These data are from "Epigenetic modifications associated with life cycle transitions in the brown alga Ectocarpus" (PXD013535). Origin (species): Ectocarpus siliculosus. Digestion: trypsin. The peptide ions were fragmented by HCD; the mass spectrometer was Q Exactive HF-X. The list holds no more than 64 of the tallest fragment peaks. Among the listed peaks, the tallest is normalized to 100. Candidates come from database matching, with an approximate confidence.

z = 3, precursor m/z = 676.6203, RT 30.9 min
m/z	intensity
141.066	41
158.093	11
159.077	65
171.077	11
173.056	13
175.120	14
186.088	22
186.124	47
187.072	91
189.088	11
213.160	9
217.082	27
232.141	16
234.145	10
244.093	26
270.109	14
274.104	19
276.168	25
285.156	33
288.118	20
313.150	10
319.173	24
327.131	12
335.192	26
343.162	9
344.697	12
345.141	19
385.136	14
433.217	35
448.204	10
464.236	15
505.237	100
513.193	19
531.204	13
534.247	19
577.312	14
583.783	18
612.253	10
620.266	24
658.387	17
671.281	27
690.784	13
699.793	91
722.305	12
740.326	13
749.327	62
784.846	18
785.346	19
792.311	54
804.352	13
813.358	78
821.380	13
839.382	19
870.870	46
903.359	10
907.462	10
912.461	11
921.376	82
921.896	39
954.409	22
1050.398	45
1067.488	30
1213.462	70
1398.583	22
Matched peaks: 276.168: y2, 505.237: y5, 620.266: y6, 792.311: y8, 1050.398: y10, 1213.462: y11, 671.281: y12^2, 1398.583: y13, 699.793: y13^2, 749.327: y14^2, 784.846: y15^2, 813.358: y16^2, 870.870: y17^2, 187.072: b2, 288.118: b3, 531.204: b6, 690.784: y13-18^2, 740.326: y14-18^2, 804.352: y16-18^2, 270.109: b3-18, 385.136: b4-18, 513.193: b6-18, 159.077: a2, 173.056: int. DG, 186.124: int. GK, 189.088: int. TD-28, 217.082: int. TD, 244.093: int. DGA, 274.104: int. TDG, 285.156: int. GAVG, 343.162: int. DGAV, 345.141: int. TDGA, 785.346: y15^2 13C
Rank 1: GETDGAVGKYEEDGDGGDRT
P(correct): 99%
Mods: none | Chemical formula: C80H122N24O38 | Precursor mass error: +1.9 ppm | Explained intensity: 66% | Backbone bonds with an ion: 13 of 19 | Protein: High mobility group protein (HMG, D8LKV0) | Order not shown by the fragments: G1-E2, D13-G14, G16-D18, R19-T20